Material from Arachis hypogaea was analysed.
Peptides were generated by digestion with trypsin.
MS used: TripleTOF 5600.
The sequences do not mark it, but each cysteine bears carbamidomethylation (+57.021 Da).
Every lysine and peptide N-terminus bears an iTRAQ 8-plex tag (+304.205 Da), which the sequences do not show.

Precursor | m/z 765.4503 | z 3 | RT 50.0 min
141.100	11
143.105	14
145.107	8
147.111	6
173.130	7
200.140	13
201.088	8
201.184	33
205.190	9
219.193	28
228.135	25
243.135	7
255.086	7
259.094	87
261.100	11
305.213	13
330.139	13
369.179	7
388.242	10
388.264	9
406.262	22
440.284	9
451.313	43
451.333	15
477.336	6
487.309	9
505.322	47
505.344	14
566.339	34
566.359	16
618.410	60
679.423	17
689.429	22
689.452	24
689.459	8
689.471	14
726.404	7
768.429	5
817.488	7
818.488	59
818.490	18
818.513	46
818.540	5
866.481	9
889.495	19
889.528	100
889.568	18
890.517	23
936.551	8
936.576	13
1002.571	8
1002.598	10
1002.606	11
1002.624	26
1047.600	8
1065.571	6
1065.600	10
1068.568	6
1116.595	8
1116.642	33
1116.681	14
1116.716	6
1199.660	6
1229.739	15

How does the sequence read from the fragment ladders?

The precursor at m/z 765.4503, charge 3+, has a neutral mass of 2293.329 Da.

Beginning at water plus a proton (19.018), read the y ions from the C-terminus:
y1 451.313: +432.295 = K(+304.21)
y2 566.339: +115.026 = D
y3 679.423: +113.084 = L/I
y(n) 936.576: +257.153 = a gap (could be R + T, in either order)
y(n) 1065.600: +129.024 = E
MH+ exceeds the last y ion by 1228.74, corresponding to an unread stretch

b-ion series, N-terminus onward, starting at 1.007 (a proton):
b1 406.262: +405.255 = T with the terminal +304.21
b2 505.322: +99.060 = V
b3 618.410: +113.088 = L/I
b4 689.452: +71.042 = A
b5 818.490: +129.038 = E
b6 889.528: +71.038 = A
b7 1002.606: +113.078 = L/I
b8 1116.642: +114.036 = N
b9 1229.739: +113.097 = L/I

Putting the steps together: TVLAEALNLE(257.153 Da)LDK. This is not a full sequence. Any L could be I.

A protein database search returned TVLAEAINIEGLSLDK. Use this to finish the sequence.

Gap 257.153 -> GLS (257.138)
The whole peptide comes to 2293.335 Da, against 2293.329 measured.

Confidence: 0.99
Fragment matches: 200.140 -> internal IN-CO, 201.088 -> internal AE, 228.135 -> internal IN, 243.135 -> internal IE, 305.213 -> whole tag, 406.262 -> b1, 440.284 -> y5 2+, 451.313 -> y1, 477.336 -> a2, 487.309 -> b2-H2O, 505.322 -> b2, 566.339 -> y2, 618.410 -> b3, 679.423 -> y3, 689.452 -> b4, 818.490 -> b5, 889.528 -> b6, 936.551 -> y15-NH3 2+, 936.576 -> y6, 1002.606 -> b7, 1047.600 -> y7-H2O, 1065.600 -> y7, 1116.642 -> b8, 1229.739 -> b9